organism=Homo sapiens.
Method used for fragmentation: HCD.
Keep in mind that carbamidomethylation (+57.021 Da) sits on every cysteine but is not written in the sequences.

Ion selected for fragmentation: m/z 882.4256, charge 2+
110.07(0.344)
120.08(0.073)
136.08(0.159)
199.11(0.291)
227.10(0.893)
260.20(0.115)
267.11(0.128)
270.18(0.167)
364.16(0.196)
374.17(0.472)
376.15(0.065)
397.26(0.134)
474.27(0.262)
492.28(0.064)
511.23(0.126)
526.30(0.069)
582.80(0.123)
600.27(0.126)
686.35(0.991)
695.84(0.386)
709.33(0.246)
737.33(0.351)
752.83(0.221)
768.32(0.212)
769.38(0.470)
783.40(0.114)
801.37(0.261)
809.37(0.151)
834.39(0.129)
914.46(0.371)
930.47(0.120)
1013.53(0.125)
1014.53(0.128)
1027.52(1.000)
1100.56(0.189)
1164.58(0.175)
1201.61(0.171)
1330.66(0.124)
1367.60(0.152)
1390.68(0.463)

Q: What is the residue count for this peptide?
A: Its length is 14 residues.

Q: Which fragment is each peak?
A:
260.20 → y2
397.26 → y3
526.30 → y4
783.40 → y6
930.47 → y7
1027.52 → y8
1164.58 → y9
582.80 → y9^2+
1390.68 → y11
695.84 → y11^2+
769.38 → y12^2+
227.10 → b2
374.17 → b3
600.27 → b5
737.33 → b6
1367.60 → b11
752.83 → b12^2+
809.37 → b13^2+
199.11 → a2
709.33 → a6
267.11 → int EH
364.16 → int PEH
511.23 → int FPEH
110.07 → immonium H
120.08 → immonium F

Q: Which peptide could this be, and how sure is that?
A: {"PEFPEHPFQEEHLK": "very strong"}